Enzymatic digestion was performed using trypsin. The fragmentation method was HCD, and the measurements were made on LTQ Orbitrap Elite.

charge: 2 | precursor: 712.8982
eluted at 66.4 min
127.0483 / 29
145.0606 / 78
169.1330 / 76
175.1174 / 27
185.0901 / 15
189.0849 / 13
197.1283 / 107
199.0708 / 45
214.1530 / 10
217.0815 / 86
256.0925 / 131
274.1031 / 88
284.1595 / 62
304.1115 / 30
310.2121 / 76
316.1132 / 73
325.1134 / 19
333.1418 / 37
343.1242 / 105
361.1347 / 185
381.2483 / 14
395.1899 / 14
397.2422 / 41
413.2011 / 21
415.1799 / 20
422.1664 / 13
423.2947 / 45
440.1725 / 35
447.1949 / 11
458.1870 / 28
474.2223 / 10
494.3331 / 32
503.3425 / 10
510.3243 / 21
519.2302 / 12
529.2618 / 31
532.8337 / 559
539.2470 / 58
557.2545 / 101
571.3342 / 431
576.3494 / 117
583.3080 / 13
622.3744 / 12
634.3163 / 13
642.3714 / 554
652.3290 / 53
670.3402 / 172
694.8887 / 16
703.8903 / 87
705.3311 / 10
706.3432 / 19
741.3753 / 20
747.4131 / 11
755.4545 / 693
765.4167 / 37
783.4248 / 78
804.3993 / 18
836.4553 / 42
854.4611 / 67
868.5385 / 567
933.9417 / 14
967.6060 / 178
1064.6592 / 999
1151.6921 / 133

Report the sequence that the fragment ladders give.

The precursor's neutral mass is 1423.782 Da, given m/z 712.8982 and charge 2+.

y ladder, read from the C-terminal end, beginning with water plus a proton (19.018):
y1 175.1174: +156.0996 = R
y ion 571.3342: +396.2168 = a stretch of undetermined residues
y ion 642.3714: +71.0372 = A
y ion 755.4545: +113.0831 = L/I
y ion 868.5385: +113.0840 = L/I
y ion 967.6060: +99.0675 = V
y ion 1064.6592: +97.0532 = P
y ion 1151.6921: +87.0329 = S
Remainder from the last y ion to MH+: 273.10 = a gap (could be C(+57.02) + L/I, or S + W, in either order)

Reading from the N-terminal end, the b series starts at a proton (1.007):
b2 145.0606: +144.0533 = a gap (could be G + S, in either order)
b3 274.1031: +129.0425 = E
b4 361.1347: +87.0316 = S
b5 458.1870: +97.0523 = P
b6 557.2545: +99.0675 = V
b7 670.3402: +113.0857 = L/I
b8 783.4248: +113.0846 = L/I
b9 854.4611: +71.0363 = A

Together the steps give (144.0533 Da)ESPVLLA(396.2168 Da)R, with each open stretch written as its mass. Each L may be isoleucine.

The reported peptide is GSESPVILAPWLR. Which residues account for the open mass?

The gap of 144.0533 is GS, calculated 144.053.
The gap of 396.2168 is PWL, calculated 396.216.
Calculated mass 1423.782 Da; observed 1423.782 Da.

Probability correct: 0.99
Fragment annotation: [(127.05, "b_2-H2O"), (145.06, "b_2"), (169.13, "int PV-CO"), (175.12, "y_1"), (185.09, "int SP"), (189.08, "int SE-CO"), (197.13, "int PV"), (199.07, "int SE-H2O"), (217.08, "int SE"), (256.09, "b_3-H2O"), (274.10, "b_3"), (284.16, "int SPV"), (304.11, "int SES"), (310.21, "int PVI"), (333.14, "a_4"), (343.12, "b_4-H2O"), (361.13, "b_4"), (397.24, "int SPVI"), (413.20, "int ESPV"), (423.29, "int PVIL"), (440.17, "b_5-H2O"), (458.19, "b_5"), (494.33, "int PVILA"), (529.26, "a_6"), (532.83, "y_9++"), (539.25, "b_6-H2O"), (557.25, "b_6"), (571.33, "y_4"), (576.35, "y_10++"), (642.37, "y_5"), (652.33, "b_7-H2O"), (670.34, "b_7"), (703.89, "parent-H2O++"), (755.45, "y_6"), (765.42, "b_8-H2O"), (783.42, "b_8"), (836.46, "b_9-H2O"), (854.46, "b_9"), (868.54, "y_7"), (967.61, "y_8"), (1064.66, "y_9"), (1151.69, "y_10")]